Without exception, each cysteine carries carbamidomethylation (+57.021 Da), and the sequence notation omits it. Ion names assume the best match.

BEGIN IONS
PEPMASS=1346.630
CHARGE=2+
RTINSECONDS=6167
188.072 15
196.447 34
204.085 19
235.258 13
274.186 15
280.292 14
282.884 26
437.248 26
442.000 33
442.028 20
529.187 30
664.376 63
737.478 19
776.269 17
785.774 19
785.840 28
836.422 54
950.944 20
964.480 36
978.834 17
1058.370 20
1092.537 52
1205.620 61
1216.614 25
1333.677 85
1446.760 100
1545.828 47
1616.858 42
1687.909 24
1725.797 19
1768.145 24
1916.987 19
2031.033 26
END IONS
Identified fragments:
274.186 → y2 +VR
437.248 → y3 +Y
664.376 → y5 +QV
836.422 → y7 +GD
964.480 → y8 +Q
1092.537 → y9 +Q
1205.620 → y10 +L
1333.677 → y11 +Q
1446.760 → y12 +L
1545.828 → y13 +V
1616.858 → y14 +A
1687.909 → y15 +A
Peptide: SGCDGADNGGNAAVLQLQQGDQVYVR
Probability: 0.90
Calculated mass: 2691.2307 Da | Explained intensity: 57% | Bond coverage: 12 of 25 | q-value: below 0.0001 | Protein: C1q domain-containing protein (LOC115590224, A0A671W0M6) | Taxon: Sparus aurata | Precursor neutral mass: 2691.245 Da

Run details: Species sampled: Sparus aurata. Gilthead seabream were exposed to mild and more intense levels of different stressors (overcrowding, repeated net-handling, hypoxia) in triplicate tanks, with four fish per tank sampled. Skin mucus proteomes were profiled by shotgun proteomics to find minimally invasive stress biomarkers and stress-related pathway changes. Sample details: material: skin mucus; treatment: repeated net-handling. Digestion: trypsin. The mass spectrometer used for acquisition was Q Exactive.